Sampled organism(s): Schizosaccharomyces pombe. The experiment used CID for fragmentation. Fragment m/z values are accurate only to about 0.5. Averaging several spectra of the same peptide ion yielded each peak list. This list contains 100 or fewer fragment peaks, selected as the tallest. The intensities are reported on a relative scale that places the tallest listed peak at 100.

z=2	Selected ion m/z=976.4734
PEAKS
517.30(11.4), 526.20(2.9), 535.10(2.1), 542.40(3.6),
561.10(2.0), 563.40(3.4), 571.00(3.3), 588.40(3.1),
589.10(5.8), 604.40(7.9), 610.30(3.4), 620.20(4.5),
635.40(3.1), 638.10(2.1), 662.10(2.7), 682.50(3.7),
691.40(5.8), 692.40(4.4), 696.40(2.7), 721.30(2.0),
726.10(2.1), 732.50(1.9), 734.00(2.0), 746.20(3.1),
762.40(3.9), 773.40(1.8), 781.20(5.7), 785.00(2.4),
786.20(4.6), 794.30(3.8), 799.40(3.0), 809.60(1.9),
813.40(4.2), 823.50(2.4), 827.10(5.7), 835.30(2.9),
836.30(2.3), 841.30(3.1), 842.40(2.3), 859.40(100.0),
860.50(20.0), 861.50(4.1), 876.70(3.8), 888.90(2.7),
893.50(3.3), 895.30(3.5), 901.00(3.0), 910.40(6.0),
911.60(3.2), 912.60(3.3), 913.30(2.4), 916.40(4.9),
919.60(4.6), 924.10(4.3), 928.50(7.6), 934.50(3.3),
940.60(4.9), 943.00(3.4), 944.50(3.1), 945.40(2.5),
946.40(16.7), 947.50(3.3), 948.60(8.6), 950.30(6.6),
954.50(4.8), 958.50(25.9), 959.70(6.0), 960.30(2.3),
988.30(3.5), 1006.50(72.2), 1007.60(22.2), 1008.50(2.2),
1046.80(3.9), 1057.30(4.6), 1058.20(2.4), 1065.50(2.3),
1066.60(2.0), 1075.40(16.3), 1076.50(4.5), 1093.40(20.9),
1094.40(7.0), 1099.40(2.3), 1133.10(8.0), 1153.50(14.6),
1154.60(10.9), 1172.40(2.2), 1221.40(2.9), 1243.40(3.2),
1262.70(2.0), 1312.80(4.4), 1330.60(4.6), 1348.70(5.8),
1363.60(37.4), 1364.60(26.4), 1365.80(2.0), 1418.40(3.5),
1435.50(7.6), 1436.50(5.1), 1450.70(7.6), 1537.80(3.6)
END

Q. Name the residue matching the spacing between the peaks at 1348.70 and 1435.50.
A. The residue mass of serine (S) is 87.03, which matches the gap of 86.80.

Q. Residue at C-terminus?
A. That is arginine (R).

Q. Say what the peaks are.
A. y(5) at 517.30, y(6) at 604.40, y(7) at 691.40, y(8) at 762.40, y(9) at 859.40, y(10) at 1006.50, y(11) at 1153.50, y(13) at 1363.60, y(14) at 1450.70, y(15) at 1537.80, b(6) at 589.10, b(8) at 799.40, b(9) at 946.40, b(10) at 1093.40, b(13) at 1348.70, b(14) at 1435.50, b(9)-H2O at 928.50, b(10)-H2O at 1075.40, b(13)-H2O at 1330.60, y(9) iso1 at 860.50, b(9) iso1 at 947.50, y(10) iso1 at 1007.60, b(10)-H2O iso1 at 1076.50, b(10) iso1 at 1094.40, y(11) iso1 at 1154.60, y(13) iso1 at 1364.60, b(14) iso1 at 1436.50

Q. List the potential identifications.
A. EAVDSSPLFFPASSPGSTR
Confidence: 99%

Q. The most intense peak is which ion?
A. Peak at m/z 859.40, assigned y(9): the last 9 residues (PASSPGSTR), charge 1+.

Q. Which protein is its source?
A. DNA replication licensing factor mcm4 (mcm4, P29458), residues 25 to 43.